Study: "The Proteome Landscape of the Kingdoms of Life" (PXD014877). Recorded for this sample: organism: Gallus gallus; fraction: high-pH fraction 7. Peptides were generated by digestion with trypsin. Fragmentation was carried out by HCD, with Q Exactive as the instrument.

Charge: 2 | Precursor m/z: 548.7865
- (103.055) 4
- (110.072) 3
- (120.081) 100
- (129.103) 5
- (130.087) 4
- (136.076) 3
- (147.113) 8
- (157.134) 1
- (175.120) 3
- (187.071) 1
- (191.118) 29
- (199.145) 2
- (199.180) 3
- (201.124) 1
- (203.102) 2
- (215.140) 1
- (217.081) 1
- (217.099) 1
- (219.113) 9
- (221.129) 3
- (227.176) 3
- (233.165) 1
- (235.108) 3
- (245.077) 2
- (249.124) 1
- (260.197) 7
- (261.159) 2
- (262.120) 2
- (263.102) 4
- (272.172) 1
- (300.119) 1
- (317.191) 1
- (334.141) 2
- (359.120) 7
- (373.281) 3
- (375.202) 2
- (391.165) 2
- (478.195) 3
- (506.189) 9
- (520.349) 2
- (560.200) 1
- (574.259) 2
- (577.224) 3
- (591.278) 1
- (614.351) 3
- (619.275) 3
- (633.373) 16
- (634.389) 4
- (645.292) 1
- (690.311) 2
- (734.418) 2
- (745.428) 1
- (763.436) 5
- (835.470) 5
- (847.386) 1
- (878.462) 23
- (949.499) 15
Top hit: FADENFILK
Confidence: 0.99
Modifications: none
Elemental formula: C52H77N11O15
Calculated mass: 1095.5601 Da
Intensity explained: 76%
Backbone bonds with an ion: 8 of 8
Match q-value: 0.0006
Observed mass: 1095.558 Da
Residues whose order the peaks leave open: none
Annotated peaks: y1 = 147.113; y2 = 260.197; y3 = 373.281; y4 = 520.349; y5 = 634.389; y6 = 763.436; y7 = 878.462; y8 = 949.499; b2 = 219.113; b3 = 334.141; b5 = 577.224; y1-H2O = 129.103; y1-NH3 = 130.087; y6-H2O = 745.428; b5-NH3 = 560.200; a2 = 191.118; int. AD = 187.071; int. IL-CO = 199.180; int. DE-CO = 217.081; int. IL = 227.176; int. FI-CO = 233.165; int. DE = 245.077; int. FI = 261.159; int. NF = 262.120; int. DEN = 359.120; int. NFI = 375.202; int. DENF = 506.189; imm(F) = 120.081